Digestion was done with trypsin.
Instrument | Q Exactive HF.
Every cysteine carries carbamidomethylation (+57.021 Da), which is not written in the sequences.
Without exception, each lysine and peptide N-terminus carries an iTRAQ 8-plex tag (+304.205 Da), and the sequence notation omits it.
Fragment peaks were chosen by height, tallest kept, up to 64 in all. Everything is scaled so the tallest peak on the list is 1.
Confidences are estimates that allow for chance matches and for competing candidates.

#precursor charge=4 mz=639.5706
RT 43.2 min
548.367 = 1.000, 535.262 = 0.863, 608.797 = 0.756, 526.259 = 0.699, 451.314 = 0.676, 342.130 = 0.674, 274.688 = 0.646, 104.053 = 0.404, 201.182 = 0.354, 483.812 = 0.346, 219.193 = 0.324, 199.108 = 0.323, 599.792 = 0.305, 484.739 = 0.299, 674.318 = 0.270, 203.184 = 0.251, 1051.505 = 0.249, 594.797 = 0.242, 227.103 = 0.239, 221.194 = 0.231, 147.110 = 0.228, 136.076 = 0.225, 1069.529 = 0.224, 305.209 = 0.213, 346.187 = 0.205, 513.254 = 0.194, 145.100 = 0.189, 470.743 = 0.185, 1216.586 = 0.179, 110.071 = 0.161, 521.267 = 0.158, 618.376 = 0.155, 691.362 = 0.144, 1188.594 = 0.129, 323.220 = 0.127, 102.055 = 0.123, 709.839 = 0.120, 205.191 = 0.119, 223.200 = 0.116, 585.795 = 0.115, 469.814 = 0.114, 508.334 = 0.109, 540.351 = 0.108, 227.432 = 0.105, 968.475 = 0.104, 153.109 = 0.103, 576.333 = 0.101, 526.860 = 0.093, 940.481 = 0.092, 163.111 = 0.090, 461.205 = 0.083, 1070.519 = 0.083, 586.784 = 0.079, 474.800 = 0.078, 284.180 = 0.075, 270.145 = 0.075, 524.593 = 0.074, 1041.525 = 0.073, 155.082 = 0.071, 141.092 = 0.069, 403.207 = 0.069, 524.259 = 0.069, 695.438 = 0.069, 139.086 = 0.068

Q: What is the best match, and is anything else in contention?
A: RDDGGYTFMATPEDFPK
Probability correct: 99%

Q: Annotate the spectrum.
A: 102.055 imm. E, 104.053 imm. M, 136.076 imm. Y, 199.108 TP internal, 227.103 PE internal, 270.145 ATP internal, 274.688 y2++, 305.209 whole tag, 342.130 PED internal, 346.187 b3++, 403.207 b5++, 451.314 y1, 484.739 b6++, 526.259 b7-H2O++, 535.262 b7++, 548.367 y2, 576.333 b2, 599.792 b8-H2O++, 608.797 b8++, 674.318 b9++, 691.362 b3, 695.438 y3, 709.839 b10++, 940.481 a6, 968.475 b6, 1041.525 a7, 1051.505 b7-H2O, 1069.529 b7, 1188.594 a8, 1216.586 b8